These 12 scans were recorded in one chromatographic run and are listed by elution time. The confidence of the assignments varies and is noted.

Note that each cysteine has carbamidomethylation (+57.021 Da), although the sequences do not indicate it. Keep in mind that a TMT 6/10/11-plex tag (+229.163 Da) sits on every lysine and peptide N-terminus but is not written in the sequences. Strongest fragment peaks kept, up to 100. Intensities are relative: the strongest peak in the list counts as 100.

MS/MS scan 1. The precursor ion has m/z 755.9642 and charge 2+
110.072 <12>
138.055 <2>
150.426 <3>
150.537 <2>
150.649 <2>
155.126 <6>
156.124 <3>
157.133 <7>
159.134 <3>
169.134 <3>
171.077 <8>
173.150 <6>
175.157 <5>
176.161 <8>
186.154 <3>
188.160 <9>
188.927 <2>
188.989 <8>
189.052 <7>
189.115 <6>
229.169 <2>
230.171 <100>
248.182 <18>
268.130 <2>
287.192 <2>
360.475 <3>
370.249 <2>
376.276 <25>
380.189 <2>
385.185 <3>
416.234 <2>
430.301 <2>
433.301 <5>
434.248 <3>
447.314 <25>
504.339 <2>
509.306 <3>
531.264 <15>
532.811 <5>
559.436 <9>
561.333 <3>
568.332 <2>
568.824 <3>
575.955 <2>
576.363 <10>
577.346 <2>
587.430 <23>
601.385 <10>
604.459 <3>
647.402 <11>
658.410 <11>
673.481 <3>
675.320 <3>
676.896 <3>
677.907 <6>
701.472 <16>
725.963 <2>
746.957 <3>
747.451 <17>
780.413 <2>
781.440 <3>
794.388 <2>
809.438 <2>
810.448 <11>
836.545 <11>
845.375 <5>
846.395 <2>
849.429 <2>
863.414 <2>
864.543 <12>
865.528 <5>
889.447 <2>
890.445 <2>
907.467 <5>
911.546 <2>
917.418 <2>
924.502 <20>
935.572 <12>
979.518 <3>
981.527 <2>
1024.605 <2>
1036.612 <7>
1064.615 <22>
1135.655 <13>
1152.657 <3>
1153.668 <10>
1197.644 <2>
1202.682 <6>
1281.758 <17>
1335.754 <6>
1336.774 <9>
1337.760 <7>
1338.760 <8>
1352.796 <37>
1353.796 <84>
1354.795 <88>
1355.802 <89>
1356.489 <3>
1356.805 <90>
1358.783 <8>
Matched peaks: 376.276 y1 | 447.314 y2 | 576.363 y3 | 647.402 y4 | 810.448 y5 | 924.502 y6 | 587.430 b1 | 701.472 b2 | 864.543 b3 | 935.572 b4 | 1064.615 b5 | 532.811 b5(2+) | 1135.655 b6 | 568.332 b6(2+) | 907.467 y6-NH3 | 559.436 a1 | 673.481 a2 | 836.545 a3 | 746.957 precursor-H2O(2+) | 747.451 precursor-NH3(2+) | 230.171 cleaved tag
Match: KNYAEAK, probability 99%
Formula: C60[13C]12H118N13[15N]3O18
Precursor error: +1.0 ppm
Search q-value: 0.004
Observed mass: 1509.914 Da
Termini: one end was not made by the enzyme

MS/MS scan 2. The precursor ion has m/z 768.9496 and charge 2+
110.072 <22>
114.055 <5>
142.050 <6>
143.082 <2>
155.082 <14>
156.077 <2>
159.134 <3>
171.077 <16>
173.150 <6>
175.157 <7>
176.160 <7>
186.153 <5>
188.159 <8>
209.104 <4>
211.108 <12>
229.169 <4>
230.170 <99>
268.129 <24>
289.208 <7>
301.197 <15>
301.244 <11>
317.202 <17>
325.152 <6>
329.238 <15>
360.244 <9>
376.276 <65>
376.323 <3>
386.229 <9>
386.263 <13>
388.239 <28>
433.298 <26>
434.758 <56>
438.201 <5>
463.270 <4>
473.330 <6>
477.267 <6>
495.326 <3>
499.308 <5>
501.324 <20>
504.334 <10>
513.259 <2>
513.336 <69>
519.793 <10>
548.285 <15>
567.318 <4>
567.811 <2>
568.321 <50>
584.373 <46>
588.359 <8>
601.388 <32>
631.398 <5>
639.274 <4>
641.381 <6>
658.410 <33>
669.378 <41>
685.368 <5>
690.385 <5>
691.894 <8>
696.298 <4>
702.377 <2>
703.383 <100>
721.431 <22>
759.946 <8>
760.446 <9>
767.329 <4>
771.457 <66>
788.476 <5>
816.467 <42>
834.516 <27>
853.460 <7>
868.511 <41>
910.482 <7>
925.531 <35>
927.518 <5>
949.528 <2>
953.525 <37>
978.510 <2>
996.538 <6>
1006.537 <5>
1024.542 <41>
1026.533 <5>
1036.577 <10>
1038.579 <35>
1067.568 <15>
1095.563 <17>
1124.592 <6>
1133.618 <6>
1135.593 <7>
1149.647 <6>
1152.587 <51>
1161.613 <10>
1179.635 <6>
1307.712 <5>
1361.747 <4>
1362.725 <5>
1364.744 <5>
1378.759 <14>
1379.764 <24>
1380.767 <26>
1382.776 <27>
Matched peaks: 376.276 y1 | 513.336 y2 | 584.373 y3 | 721.431 y4 | 834.516 y5 | 1036.577 y7 | 317.202 b1 | 388.239 b2 | 501.324 b3 | 588.359 b4 | 703.383 b5 | 816.467 b6 | 953.525 b7 | 477.267 b7(2+) | 1161.613 b9 | 495.326 y2-H2O | 685.368 b5-H2O | 289.208 a1 | 360.244 a2 | 473.330 a3 | 788.476 a6 | 925.531 a7 | 759.946 precursor-H2O(2+) | 110.072 imm. H | 230.170 cleaved tag | 760.446 precursor-H2O(2+) iso1
Match: SALSDLHAHK, probability 99%
Formula: C62[13C]8H115N17[15N]2O19
Precursor error: +1.4 ppm
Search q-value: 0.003
Observed mass: 1535.885 Da
Termini: one end was not made by the enzyme

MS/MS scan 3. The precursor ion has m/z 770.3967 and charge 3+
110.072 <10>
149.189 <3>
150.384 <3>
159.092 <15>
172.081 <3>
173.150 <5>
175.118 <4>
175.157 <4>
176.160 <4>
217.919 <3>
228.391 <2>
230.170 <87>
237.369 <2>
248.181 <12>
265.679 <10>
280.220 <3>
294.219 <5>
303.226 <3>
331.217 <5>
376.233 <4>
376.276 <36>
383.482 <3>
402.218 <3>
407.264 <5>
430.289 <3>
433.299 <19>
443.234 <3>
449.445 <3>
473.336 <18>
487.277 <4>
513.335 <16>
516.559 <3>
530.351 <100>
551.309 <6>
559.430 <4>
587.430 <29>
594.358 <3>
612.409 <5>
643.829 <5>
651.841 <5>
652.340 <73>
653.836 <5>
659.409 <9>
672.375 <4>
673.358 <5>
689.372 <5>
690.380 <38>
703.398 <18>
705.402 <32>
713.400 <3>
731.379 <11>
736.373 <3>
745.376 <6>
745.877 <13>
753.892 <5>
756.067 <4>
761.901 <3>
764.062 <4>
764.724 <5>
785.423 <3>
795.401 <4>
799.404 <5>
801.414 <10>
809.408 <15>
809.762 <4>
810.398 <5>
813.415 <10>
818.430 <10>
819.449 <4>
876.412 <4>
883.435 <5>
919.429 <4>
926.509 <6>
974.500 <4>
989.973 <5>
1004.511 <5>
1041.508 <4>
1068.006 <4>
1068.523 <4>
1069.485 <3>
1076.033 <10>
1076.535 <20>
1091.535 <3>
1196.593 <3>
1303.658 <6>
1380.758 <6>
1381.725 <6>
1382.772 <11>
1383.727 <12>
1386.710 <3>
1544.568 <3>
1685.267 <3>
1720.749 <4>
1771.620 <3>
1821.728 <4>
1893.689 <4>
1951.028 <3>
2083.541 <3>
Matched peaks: 376.276 y1 | 433.299 y2 | 530.351 y3 | 265.679 y3(2+) | 810.398 y12(2+) | 1303.658 b9 | 736.373 y11-NH3(2+) | 159.092 imm. W | 230.170 cleaved tag
Match: WISAMEDQLRSDDPGK via the M+3 peak, probability 20% or WISAMEDQ(deam)LRSDDPGK via the M+2 peak, probability 15%
The extra dalton could be deamidation or an isotope peak.
Observed mass: 2308.168 Da (M+3 peak)

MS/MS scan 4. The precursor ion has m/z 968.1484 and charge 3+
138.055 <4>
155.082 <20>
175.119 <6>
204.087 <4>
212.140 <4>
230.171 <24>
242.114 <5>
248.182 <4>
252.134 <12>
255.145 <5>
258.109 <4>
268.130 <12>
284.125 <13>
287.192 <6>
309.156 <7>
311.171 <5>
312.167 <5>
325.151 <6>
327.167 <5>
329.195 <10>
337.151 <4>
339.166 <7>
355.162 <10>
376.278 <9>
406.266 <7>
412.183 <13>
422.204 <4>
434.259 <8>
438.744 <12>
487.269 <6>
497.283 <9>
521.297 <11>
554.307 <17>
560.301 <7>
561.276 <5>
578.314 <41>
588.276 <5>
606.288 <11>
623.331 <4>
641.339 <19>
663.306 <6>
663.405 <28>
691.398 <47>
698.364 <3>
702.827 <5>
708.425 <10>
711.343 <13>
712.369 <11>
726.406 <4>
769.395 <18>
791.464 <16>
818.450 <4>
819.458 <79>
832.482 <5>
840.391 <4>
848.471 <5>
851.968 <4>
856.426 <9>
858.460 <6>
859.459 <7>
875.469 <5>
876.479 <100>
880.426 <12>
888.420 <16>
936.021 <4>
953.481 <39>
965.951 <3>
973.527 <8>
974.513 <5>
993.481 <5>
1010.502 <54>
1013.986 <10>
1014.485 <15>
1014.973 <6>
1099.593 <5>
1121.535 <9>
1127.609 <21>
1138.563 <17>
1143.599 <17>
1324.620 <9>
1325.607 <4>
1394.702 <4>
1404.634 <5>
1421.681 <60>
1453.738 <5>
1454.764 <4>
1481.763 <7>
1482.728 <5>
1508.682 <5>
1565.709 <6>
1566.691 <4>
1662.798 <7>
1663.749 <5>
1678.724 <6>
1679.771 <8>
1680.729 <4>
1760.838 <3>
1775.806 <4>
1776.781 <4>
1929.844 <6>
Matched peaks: 175.119 y1 | 329.195 y3 | 497.283 y5 | 554.307 y6 | 641.339 y7 | 712.369 y8 | 769.395 y9 | 856.426 y10 | 953.481 y11 | 1010.502 y12 | 1138.563 y13 | 1324.620 y15 | 1421.681 y16 | 711.343 y16(2+) | 1662.798 y19 | 880.426 y20(2+) | 1013.986 y23(2+) | 287.192 b1 | 434.259 b2 | 521.297 b3 | 578.314 b4 | 691.398 b5 | 819.458 b6 | 876.479 b7 | 973.527 b8 | 1143.599 b10 | 1481.763 b14 | 255.145 y2-NH3 | 312.167 y3-NH3 | 623.331 y7-H2O | 993.481 y12-NH3 | 1121.535 y13-NH3 | 561.276 y13-NH3(2+) | 1404.634 y16-NH3 | 702.827 y16-NH3(2+) | 560.301 b4-H2O | 858.460 b7-H2O | 859.459 b7-NH3 | 406.266 a2 | 663.405 a5 | 791.464 a6 | 155.082 int. GP | 242.114 int. PGS | 252.134 int. GPP | 258.109 int. EQ | 268.130 int. GPP(ox) | 284.125 int. PGE | 309.156 int. GPPG | 325.151 int. GPP(ox)G | 339.166 int. PPGS | 412.183 int. PGEQ | 422.204 int. P(ox)GPPG | 230.171 cleaved tag | 1014.485 y23(2+) iso1
Match: GFSGLQGPP(ox)GPPGSPGEQGPSGASGPAGPR, probability 40% or GFSGLQGPPGPP(ox)GSPGEQGPSGASGPAGPR, probability 30%
Positional isomers that this scan does not fully resolve.
Observed mass: 2901.423 Da

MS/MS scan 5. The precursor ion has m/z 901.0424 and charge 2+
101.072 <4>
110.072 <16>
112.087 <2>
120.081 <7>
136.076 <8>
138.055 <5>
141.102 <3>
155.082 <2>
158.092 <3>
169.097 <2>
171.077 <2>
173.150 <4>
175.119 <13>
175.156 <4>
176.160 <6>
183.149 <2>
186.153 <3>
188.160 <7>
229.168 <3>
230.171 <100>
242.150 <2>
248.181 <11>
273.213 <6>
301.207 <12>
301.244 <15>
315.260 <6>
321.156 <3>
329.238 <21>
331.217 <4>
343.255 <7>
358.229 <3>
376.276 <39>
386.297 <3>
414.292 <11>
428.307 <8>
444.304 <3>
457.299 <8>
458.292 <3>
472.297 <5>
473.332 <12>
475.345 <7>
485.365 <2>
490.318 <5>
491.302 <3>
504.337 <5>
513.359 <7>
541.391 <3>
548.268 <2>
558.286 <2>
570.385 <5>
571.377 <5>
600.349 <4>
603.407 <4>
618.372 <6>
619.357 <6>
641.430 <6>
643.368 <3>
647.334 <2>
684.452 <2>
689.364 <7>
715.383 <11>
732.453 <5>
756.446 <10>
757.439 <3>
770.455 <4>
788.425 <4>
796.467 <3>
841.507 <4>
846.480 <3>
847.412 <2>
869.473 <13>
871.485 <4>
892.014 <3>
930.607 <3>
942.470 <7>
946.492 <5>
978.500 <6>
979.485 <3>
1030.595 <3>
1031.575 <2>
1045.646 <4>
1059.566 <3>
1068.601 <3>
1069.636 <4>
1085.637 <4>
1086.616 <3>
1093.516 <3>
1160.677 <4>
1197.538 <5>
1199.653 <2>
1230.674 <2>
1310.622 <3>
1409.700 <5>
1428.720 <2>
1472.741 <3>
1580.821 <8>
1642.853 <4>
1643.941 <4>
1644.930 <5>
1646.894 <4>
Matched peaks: 376.276 y1 | 475.345 y2 | 603.407 y3 | 1045.646 y7 | 1160.677 y8 | 301.207 b1 | 414.292 b2 | 513.359 b3 | 756.446 b5 | 457.299 y6-NH3(2+) | 273.213 a1 | 386.297 a2 | 485.365 a3 | 101.072 imm. Q | 230.171 cleaved tag
Match: ALVQN(deam)DTLLQVK, probability 99%
Formula: C75[13C]8H143N17[15N]2O24
Precursor error: -3.3 ppm
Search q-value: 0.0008
Observed mass: 1800.070 Da

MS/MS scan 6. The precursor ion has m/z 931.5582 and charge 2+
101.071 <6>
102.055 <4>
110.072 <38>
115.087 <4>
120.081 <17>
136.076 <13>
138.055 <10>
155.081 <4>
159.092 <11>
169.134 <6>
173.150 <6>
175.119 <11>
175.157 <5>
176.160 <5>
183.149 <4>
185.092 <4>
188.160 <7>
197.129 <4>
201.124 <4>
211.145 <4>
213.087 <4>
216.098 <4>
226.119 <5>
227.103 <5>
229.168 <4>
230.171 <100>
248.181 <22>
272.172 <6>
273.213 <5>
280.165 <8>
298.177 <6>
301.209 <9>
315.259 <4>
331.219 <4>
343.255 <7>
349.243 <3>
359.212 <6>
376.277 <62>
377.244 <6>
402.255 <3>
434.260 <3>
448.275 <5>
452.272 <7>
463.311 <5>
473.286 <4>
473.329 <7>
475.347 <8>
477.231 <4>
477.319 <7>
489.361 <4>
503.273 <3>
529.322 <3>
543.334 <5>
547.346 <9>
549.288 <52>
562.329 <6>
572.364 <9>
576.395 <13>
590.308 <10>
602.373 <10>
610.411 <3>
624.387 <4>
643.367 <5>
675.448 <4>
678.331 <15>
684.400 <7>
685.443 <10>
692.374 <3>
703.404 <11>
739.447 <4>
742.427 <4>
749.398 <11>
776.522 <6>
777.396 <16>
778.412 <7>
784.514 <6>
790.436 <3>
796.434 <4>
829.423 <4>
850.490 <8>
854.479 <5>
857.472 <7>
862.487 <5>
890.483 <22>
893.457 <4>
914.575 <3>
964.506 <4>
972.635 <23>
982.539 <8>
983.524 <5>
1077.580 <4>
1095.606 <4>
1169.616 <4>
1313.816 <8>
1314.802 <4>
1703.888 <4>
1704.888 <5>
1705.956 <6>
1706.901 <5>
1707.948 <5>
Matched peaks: 376.277 y1 | 475.347 y2 | 576.395 y3 | 675.448 y4 | 776.522 y5 | 972.635 y7 | 1313.816 y10 | 377.244 b1 | 434.260 b2 | 549.288 b3 | 678.331 b4 | 777.396 b5 | 890.483 b6 | 349.243 a1 | 862.487 a6 | 280.165 int. PVT-H2O | 298.177 int. PVT | 102.055 imm. E | 120.081 imm. F | 230.171 cleaved tag
Match: FGN(deam)EVIPVTVTVK, probability 99%
Formula: C81[13C]8H146N16[15N]2O24
Precursor error: +2.8 ppm
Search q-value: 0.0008
Observed mass: 1861.102 Da

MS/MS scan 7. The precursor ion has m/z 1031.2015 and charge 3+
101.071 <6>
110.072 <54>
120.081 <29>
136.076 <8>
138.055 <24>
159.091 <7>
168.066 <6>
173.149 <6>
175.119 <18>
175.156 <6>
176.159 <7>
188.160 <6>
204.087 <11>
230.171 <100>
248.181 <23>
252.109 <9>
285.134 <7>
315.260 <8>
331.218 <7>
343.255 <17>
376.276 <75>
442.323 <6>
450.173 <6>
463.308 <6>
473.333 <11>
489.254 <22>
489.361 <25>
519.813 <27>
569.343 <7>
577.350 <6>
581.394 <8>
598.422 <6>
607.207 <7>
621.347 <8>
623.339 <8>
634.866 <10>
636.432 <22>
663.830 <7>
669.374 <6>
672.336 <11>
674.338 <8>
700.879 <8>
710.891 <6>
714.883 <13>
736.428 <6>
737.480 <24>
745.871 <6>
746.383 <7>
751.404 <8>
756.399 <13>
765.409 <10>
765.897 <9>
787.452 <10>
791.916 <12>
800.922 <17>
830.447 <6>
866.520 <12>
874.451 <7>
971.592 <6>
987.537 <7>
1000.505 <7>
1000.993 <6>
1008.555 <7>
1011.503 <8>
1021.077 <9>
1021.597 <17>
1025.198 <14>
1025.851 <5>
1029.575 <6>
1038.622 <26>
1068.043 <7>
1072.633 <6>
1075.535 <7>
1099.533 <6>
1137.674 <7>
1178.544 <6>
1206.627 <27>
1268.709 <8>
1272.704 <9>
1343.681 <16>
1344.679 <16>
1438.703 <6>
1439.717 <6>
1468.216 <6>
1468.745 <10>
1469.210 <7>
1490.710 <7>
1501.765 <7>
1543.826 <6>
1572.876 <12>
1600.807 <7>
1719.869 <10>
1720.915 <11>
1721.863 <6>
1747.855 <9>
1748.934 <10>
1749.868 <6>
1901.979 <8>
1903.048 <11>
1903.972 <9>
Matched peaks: 376.276 y1 | 489.361 y2 | 636.432 y3 | 737.480 y4 | 866.520 y5 | 1344.679 y9 | 746.383 y10(2+) | 343.255 b1 | 442.323 b2 | 598.422 b3 | 1038.622 b7 | 519.813 b7(2+) | 1137.674 b8 | 569.343 b8(2+) | 1268.709 b9 | 634.866 b9(2+) | 714.883 b10(2+) | 765.409 b11(2+) | 800.922 b12(2+) | 874.451 b13(2+) | 1000.505 b15(2+) | 1075.535 y7-NH3 | 663.830 y9-H2O(2+) | 581.394 b3-NH3 | 1021.597 b7-NH3 | 756.399 b11-H2O(2+) | 791.916 b12-H2O(2+) | 315.260 a1 | 1025.198 precursor-H2O(3+) | 285.134 int. FH | 110.072 imm. H | 120.081 imm. F | 230.171 cleaved tag
Match: LVRPEVDVMCTAFHDN(-nh3)EETFLK, probability 40%
Observed mass: 3090.583 Da

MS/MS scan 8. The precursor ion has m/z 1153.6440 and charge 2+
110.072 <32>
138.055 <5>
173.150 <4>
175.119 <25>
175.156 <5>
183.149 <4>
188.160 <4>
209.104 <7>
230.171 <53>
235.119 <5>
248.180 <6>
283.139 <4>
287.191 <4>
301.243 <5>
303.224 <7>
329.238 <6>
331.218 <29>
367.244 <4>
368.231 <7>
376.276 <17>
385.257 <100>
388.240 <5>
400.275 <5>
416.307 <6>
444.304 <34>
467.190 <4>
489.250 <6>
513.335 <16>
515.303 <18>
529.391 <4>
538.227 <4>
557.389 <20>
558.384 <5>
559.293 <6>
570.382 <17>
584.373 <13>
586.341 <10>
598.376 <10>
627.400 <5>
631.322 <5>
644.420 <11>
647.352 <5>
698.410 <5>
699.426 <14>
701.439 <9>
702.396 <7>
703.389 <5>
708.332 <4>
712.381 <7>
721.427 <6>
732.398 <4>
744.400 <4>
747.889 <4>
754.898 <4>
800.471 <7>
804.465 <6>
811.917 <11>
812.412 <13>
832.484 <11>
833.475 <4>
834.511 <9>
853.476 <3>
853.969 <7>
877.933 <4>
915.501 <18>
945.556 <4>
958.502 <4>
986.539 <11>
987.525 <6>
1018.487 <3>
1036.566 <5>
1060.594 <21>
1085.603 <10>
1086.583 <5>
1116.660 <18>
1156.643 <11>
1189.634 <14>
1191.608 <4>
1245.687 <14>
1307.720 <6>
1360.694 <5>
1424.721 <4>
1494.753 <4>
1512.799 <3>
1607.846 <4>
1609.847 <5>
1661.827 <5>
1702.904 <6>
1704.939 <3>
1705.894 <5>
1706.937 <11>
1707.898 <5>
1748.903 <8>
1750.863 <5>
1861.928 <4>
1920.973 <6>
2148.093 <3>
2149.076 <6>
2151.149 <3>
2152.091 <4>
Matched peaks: 175.119 y1 | 385.257 y3 | 698.410 y6 | 1116.660 y10 | 1245.687 y11 | 1748.903 y16 | 331.218 b1 | 444.304 b2 | 557.389 b3 | 644.420 b4 | 701.439 b5 | 832.484 b6 | 945.556 b7 | 1060.594 b8 | 1189.634 b9 | 712.381 b11(2+) | 1494.753 b12 | 747.889 b12(2+) | 1607.846 b13 | 1706.937 b14 | 853.969 b14(2+) | 367.244 y3-H2O | 368.231 y3-NH3 | 303.224 a1 | 416.307 a2 | 529.391 a3 | 209.104 int. HA | 235.119 int. PH | 110.072 imm. H | 230.171 cleaved tag
Match: TLISGMIDEPHAIVVDPLR via the M+1 peak, probability 99%
Formula: C100[13C]4H174N25[15N]O30S
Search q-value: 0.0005
Observed mass: 2305.273 Da (M+1 peak)

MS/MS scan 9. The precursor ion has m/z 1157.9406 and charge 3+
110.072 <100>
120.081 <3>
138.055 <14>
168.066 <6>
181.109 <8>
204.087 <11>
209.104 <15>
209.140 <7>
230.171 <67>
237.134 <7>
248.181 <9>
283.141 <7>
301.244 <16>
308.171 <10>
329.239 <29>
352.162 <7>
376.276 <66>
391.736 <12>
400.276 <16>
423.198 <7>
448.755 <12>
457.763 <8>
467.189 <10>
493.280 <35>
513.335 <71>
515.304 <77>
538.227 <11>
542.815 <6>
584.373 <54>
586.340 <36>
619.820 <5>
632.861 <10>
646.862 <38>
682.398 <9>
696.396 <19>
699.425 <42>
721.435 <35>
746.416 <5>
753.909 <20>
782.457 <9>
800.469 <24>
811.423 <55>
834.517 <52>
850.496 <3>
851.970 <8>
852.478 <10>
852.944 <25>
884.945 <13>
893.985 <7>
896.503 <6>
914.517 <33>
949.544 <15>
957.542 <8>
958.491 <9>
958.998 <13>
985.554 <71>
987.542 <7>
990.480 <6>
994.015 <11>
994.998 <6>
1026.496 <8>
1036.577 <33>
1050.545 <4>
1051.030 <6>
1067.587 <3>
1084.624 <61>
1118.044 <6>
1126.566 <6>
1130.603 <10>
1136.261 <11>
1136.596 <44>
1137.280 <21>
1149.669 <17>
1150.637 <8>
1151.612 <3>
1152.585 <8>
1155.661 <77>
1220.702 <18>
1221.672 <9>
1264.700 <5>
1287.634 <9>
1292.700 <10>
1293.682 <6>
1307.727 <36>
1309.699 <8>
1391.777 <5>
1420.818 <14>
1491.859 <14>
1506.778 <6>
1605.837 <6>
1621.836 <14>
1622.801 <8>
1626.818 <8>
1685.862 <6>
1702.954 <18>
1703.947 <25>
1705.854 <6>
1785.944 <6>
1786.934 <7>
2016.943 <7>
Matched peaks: 376.276 y1 | 513.335 y2 | 584.373 y3 | 721.435 y4 | 834.517 y5 | 949.544 y6 | 1036.577 y7 | 1149.669 y8 | 1220.702 y9 | 1307.727 y10 | 1420.818 y11 | 1491.859 y12 | 1703.947 y14 | 852.478 y14(2+) | 329.239 b1 | 400.276 b2 | 515.304 b3 | 586.340 b4 | 699.425 b5 | 800.469 b6 | 914.517 b7 | 985.554 b8 | 1084.624 b9 | 1155.661 b10 | 646.862 b11(2+) | 1391.777 b12 | 696.396 b12(2+) | 753.909 b13(2+) | 1621.836 b14 | 811.423 b14(2+) | 884.945 b15(2+) | 1026.496 b18(2+) | 1126.566 b20(2+) | 782.457 b6-H2O | 896.503 b7-H2O | 1067.587 b9-NH3 | 1118.044 b20-NH3(2+) | 301.244 a1 | 181.109 int. AH-CO | 209.104 int. AH | 209.140 int. HV-CO | 237.134 int. HV | 308.171 int. VAH | 352.162 int. HVD | 423.198 int. AHVD | 467.189 int. HVDD | 110.072 imm. H | 230.171 cleaved tag
Match: VADALTNAVAHVDDM(ox)PN(deam)ALSALSDLHAHK, probability 70% or VADALTNAVAHVDDM(ox)PNALSALSDLHAHK via the M+1 peak, probability 25%
The extra dalton could be deamidation or an isotope peak.
Observed mass: 3470.800 Da

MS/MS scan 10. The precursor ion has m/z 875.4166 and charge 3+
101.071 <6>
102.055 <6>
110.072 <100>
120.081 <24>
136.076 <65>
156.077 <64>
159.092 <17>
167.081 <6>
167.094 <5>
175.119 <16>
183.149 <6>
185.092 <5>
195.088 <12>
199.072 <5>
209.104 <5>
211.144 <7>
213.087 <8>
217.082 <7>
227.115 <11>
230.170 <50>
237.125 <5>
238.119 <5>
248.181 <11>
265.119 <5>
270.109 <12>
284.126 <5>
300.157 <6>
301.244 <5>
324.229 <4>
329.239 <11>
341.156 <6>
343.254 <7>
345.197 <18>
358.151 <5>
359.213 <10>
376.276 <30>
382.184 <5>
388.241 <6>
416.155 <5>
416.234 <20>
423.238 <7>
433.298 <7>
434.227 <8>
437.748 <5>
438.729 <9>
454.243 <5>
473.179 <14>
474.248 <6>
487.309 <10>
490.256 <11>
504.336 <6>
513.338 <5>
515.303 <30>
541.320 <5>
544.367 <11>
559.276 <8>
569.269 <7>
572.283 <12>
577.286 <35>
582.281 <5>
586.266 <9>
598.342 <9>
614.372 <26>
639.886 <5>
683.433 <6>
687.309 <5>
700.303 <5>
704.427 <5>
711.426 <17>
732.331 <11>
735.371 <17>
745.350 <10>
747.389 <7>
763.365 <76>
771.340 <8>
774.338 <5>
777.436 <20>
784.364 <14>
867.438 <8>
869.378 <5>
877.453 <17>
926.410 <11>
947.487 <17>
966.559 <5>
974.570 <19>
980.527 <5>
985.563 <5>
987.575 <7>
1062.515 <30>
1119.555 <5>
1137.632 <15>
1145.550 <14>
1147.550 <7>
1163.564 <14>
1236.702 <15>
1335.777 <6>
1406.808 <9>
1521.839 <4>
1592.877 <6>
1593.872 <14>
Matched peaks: 156.077 y1 | 227.115 y2 | 341.156 y3 | 454.243 y4 | 569.269 y5 | 732.331 y6 | 926.410 y8 | 359.213 b1 | 490.256 b2 | 577.286 b3 | 763.365 b4 | 947.487 b6 | 1062.515 b7 | 1163.564 b8 | 209.104 y2-H2O | 358.151 y6-NH3(2+) | 559.276 b3-H2O | 745.350 b4-H2O | 1145.550 b8-H2O | 735.371 a4 | 167.094 int. GH-CO | 195.088 int. GH | 199.072 int. DT-H2O | 217.082 int. DT | 237.125 int. TY-CO | 265.119 int. TY | 300.157 int. IAD | 416.155 int. HYD | 473.179 int. GHYD | 102.055 imm. E | 110.072 imm. H | 136.076 imm. Y | 159.092 imm. W | 230.170 cleaved tag
Match: EMSWIADTYASTIGHYDINAH, probability 99%
Formula: C114[13C]4H171N28[15N]O37S
Precursor error: +2.4 ppm
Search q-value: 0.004
Observed mass: 2623.228 Da
Termini: one end was not made by the enzyme

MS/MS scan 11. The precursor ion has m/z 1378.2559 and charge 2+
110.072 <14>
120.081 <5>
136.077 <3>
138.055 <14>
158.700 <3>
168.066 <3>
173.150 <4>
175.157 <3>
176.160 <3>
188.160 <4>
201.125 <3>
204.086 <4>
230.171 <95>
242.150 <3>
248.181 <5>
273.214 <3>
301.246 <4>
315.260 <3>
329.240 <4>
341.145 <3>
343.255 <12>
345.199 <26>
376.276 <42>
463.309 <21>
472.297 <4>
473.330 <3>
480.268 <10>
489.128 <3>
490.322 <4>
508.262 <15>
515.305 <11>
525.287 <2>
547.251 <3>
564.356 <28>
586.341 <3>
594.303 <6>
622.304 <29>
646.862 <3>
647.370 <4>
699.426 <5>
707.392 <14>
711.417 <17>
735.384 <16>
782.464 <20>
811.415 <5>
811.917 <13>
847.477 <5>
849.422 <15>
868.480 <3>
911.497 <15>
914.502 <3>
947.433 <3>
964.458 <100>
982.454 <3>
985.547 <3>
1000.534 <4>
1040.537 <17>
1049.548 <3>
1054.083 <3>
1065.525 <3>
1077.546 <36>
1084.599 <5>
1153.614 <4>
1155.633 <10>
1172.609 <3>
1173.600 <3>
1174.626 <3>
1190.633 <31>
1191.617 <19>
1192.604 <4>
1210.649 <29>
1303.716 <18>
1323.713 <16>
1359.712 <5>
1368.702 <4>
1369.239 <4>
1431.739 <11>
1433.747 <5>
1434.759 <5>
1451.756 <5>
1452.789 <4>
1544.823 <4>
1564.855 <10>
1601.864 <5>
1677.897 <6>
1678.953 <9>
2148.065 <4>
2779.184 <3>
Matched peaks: 376.276 y1 | 463.309 y2 | 564.356 y3 | 711.417 y4 | 782.464 y5 | 911.497 y6 | 1040.537 y7 | 1153.614 y8 | 1210.649 y9 | 1323.713 y10 | 1564.855 y12 | 345.199 b1 | 508.262 b2 | 622.304 b3 | 735.384 b4 | 849.422 b5 | 964.458 b6 | 1077.546 b7 | 1190.633 b8 | 1303.716 b9 | 1544.823 b11 | 1601.864 b12 | 1434.759 y11-NH3 | 947.433 b6-NH3 | 1172.609 b8-H2O | 1173.600 b8-NH3 | 480.268 a2 | 594.303 a3 | 707.392 a4 | 1049.548 a7 | 1369.239 precursor-NH3(2+) | 242.150 int. LQ | 120.081 imm. F | 136.077 imm. Y | 230.171 cleaved tag
Match: DYNLNDILLQLGIEEAFTSK via the M+1 peak, probability 99%
Formula: C119[13C]8H202N26[15N]2O39
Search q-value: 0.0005
Observed mass: 2754.497 Da (M+1 peak)

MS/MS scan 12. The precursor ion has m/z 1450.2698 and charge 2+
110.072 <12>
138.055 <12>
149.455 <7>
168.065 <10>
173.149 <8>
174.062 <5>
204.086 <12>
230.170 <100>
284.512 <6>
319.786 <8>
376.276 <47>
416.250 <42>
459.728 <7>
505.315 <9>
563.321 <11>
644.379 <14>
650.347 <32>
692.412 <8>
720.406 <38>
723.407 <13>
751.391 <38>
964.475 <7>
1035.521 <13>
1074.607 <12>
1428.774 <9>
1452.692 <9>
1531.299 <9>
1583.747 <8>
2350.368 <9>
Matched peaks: 376.276 y1 | 505.315 y2 | 720.406 y4 | 964.475 y6 | 1035.521 y7 | 416.250 b1 | 563.321 b2 | 650.347 b3 | 751.391 b4 | 1074.607 b7 | 230.170 cleaved tag
Match: WFSTPLLLEASEFLAEDSQEK via the M+1 peak, probability 99%
Formula: C128[13C]8H206N26[15N]2O41
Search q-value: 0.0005
Observed mass: 2898.525 Da (M+1 peak)

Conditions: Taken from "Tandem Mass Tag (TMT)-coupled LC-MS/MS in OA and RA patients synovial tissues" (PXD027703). The sample comes from Homo sapiens. Sample conditions: run type: fraction series; material: synovial tissue; mixed groups: rheumatoid arthritis pools and osteoarthritis pools; extract: high pH reversed-phase peptide fraction. Digestion enzyme: trypsin. How were the spectra acquired? On Q Exactive, using HCD.